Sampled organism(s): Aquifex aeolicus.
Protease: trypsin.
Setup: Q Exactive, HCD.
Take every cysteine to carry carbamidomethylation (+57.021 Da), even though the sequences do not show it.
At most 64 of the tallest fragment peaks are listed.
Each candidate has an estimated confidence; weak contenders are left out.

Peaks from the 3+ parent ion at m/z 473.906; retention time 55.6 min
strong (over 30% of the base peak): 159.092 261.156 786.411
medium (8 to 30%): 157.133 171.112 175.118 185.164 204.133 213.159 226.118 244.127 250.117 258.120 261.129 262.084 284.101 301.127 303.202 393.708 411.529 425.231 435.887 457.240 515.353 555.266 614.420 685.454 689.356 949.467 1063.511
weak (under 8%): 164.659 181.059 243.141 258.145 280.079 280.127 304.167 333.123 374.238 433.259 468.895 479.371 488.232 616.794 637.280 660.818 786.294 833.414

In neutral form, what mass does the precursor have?
1418.696 Da, from (m/z − 1.00728) × 3.

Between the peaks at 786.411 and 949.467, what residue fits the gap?
Delta = 163.056; match: tyrosine (Y) (residue mass 163.063).

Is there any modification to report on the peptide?
None.

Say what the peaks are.
175.118,y1 +R
689.356,y5
786.411,y6 +P
393.708,y6 2+
949.467,y7 +Y
1063.511,y8 +N
660.818,y10 2+ +AW
171.112,b2 +VA
159.092,immonium W

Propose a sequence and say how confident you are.
1) VAWNYPEEQKR 0.99

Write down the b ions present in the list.
b2.

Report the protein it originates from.
Gfo/Idh/MocA-like oxidoreductase N-terminal domain-containing protein (aq_440, O66751), residues 187 to 197.

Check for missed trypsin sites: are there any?
After K10; 1 in total.

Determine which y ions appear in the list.
y1, y5, y6, y7, y8 and y10.